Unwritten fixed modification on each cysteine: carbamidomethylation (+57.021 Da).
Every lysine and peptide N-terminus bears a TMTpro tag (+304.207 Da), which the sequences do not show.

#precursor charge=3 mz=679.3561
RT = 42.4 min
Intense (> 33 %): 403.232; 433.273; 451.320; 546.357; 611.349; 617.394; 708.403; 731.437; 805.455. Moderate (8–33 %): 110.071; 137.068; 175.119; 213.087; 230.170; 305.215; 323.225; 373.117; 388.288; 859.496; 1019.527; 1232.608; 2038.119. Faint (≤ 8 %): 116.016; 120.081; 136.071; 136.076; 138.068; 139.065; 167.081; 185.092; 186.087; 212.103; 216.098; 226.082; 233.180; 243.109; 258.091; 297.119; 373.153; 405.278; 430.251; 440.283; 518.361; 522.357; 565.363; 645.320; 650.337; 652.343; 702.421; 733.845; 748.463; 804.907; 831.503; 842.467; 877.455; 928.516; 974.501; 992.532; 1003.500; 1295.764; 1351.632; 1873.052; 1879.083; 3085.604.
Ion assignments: 451.320: y1+, 611.349: y2+, 708.403: y3+, 805.455: y4+, 403.232: y4++, 433.273: b1+, 546.357: b2+, 617.394: b3+, 731.437: b4+, 859.496: b5+, 1019.527: b6+, 842.467: b5-NH3+, 405.278: a1+, 518.361: a2+, 831.503: a5+, 185.092: int PD-CO, 186.087: int AN, 213.087: int PD, 243.109: int NQ, 258.091: int CP, 373.117: int CPD, 305.215: cleaved tag
Likeliest peptide: QIANQCPDPPCK 99%
Monoisotopic mass: 2035.0476 Da
Error: -0.6 ppm
Bond coverage: 10 of 11
Source protein: Catenin alpha 3 (Ctnna3, A0A0G2JX81)
Neutral mass: 2035.046 Da

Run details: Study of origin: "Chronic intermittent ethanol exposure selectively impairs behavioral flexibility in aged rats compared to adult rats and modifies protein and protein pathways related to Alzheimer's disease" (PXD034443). The sample is from Rattus norvegicus. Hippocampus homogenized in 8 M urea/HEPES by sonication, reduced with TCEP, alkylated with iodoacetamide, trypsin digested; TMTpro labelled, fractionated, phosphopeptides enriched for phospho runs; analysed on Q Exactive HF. Sample details: material: hippocampus; time: young adult (8 weeks old at start); tmt mix: ethanol gavage and water gavage rats; fraction: 24. Protein cleavage by trypsin. The mass spectrometer was Q Exactive HF.